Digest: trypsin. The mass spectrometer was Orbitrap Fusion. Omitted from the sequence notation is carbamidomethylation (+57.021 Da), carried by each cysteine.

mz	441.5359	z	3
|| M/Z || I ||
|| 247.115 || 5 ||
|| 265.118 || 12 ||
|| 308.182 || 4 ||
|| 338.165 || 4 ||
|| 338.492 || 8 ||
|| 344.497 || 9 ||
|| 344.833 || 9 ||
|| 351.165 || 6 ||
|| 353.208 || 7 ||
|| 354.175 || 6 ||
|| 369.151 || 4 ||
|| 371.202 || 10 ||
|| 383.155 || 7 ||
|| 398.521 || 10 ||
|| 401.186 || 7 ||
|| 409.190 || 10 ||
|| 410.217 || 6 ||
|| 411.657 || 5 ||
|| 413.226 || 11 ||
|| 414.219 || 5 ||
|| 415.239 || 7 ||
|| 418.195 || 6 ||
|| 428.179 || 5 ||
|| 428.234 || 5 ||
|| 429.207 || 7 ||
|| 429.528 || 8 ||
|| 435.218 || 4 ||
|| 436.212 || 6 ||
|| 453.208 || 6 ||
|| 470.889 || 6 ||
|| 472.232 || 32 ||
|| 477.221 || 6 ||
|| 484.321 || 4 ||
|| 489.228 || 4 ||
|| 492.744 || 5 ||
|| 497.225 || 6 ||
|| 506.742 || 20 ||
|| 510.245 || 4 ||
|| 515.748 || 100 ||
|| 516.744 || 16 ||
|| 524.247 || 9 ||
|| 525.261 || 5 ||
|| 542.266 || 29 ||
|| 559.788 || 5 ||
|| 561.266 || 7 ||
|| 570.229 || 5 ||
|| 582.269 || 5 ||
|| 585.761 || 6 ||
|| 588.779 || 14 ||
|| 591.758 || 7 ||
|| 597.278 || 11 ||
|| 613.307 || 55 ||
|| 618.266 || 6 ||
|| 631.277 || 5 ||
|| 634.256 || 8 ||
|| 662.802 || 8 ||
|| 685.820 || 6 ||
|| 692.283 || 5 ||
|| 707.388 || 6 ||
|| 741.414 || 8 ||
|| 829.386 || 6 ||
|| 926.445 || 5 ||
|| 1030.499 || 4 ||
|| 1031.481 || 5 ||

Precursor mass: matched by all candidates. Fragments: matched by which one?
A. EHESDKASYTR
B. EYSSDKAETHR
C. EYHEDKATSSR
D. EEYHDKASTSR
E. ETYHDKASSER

B, namely EYSSDKAETHR.

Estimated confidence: 0.99
What each peak is: 515.748 is y9(2+), 613.307 is y5, 472.232 is y8(2+), 542.266 is y4, 506.742 is y9-18(2+), 265.118 is a2, 413.226 is y3, 597.278 is y10(2+), 371.202 is y6(2+), 398.521 is y10(3+), 524.247 is y4-18, 418.195 is int SSDK, 926.445 is y8-17, 692.283 is b6-18, 1030.499 is y9